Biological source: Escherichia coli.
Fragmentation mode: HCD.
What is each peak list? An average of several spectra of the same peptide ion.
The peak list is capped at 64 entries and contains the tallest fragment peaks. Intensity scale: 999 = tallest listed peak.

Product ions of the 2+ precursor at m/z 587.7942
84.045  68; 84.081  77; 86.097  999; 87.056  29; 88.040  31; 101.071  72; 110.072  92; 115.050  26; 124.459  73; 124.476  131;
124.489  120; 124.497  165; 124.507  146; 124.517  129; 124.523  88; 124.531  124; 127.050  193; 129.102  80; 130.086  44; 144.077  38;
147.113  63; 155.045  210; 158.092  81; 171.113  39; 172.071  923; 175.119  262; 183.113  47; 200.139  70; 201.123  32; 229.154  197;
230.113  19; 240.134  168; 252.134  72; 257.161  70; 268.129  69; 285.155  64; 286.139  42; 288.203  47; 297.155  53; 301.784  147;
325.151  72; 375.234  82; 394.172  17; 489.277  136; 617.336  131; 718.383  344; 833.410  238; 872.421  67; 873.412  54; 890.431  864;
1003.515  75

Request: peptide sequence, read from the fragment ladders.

Charge 2+ and m/z 587.7942 put the neutral mass of the precursor at 1173.574 Da.

Here is the y series, read from the C-terminus and starting from water plus a proton (19.018):
y1 175.119: +156.101 = R
y2 288.203: +113.084 = L/I
y3 375.234: +87.031 = S
y4 489.277: +114.043 = N
y5 617.336: +128.059 = Q
y6 718.383: +101.047 = T
y7 833.410: +115.027 = D
y8 890.431: +57.021 = G
y9 1003.515: +113.084 = L/I
From the last y ion up to MH+: 171.07 = tentatively G + N, order unknown

b series from the N-terminal end, starting value H+ (1.007):
b2 172.071: +171.064 = tentatively G + N, order unknown
b3 285.155: +113.084 = L/I

Reading, N- to C-terminus: [171.064 Da]LGDTQNSLR (unresolved stretches are given as masses). Each L may be isoleucine.

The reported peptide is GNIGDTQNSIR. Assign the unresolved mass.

Gap 171.064 -> GN (171.064)
Its calculated mass is 1173.574 Da, and the precursor gives 1173.574.

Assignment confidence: 99%
Peaks accounted for: 86.097: L/I immonium; 172.071: b2; 890.431: y8; 718.383: y6; 175.119: y1; 833.410: y7; 155.045: b2-NH3; 489.277: y4; 617.336: y5; 375.234: y3; 158.092: y1-NH3; 1003.515: y9; 325.151: b4-NH3; 101.071: Q immonium; 257.161: a3; 268.129: b3-NH3; 84.045: Q-NH3 immonium; 872.421: y8-H2O; 285.155: b3; 873.412: y8-NH3; 183.113: internal SI-H2O; 288.203: y2; 286.139: internal IGD; 171.113: internal IG; 144.077: a2; 201.123: internal SI; 88.040: D immonium; 87.056: N immonium; 230.113: internal TQ